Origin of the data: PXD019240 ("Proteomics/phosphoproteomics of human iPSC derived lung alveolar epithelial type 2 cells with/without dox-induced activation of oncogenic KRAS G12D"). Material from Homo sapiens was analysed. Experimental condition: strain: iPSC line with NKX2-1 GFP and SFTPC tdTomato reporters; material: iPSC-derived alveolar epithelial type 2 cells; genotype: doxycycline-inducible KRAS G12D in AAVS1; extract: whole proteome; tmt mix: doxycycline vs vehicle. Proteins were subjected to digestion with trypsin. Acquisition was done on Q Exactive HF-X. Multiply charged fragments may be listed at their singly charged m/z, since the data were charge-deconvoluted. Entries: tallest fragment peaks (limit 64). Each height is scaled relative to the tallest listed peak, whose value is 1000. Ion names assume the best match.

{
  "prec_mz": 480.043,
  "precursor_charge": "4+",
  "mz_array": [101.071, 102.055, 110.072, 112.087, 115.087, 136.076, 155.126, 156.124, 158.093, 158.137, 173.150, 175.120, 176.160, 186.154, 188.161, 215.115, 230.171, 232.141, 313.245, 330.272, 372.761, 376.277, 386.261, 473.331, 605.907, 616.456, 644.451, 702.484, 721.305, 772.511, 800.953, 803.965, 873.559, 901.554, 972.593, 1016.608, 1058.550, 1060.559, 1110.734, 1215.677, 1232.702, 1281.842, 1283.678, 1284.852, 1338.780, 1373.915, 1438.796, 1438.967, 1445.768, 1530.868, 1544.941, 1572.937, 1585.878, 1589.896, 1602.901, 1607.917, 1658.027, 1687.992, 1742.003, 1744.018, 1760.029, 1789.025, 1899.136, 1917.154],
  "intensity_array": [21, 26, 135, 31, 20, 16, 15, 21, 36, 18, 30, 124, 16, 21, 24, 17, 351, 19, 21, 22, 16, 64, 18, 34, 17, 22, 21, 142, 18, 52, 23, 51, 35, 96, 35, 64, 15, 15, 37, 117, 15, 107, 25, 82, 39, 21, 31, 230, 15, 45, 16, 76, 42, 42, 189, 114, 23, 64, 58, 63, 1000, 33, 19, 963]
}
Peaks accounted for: {"y1 +R": 175.120, "y2 +G": 232.141, "y4 +K(tmt)L": 702.484, "y7 +AQD": 1016.608, "b2 +(tmt)-GK(tmt)": 644.451, "b3 +Q": 772.511, "b4 +E": 901.554, "b5 +A": 972.593, "b7 +QD": 1215.677, "b8 +K(tmt)": 1572.937, "y1-NH3": 158.093, "y2-NH3": 215.115, "a2": 616.456, "a4": 873.559, "a8": 1544.941, "p": 1917.154, "Imm-Q": 101.071, "Imm-E": 102.055, "Imm-R-NH3": 112.087, "cleaved tag": 230.171}
Putative peptide: (tmt)-GK(tmt)QEAQDK(tmt)LGR
Estimated confidence: 99%
Lower-ranked matches: n/a
Modifications: a TMT 6/10/11-plex tag on the N-terminus, a TMT 6/10/11-plex tag on K2 and a TMT 6/10/11-plex tag on K8 | Molecular formula: C74[13C]12H148N21[15N]3O24 | Intensity explained: 44% | Bond coverage: 8 of 10 | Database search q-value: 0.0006 | Source protein: Intersectin-1 (ITSN1, Q15811) | Protein's organism: Homo sapiens | Measured neutral mass: 1916.143 Da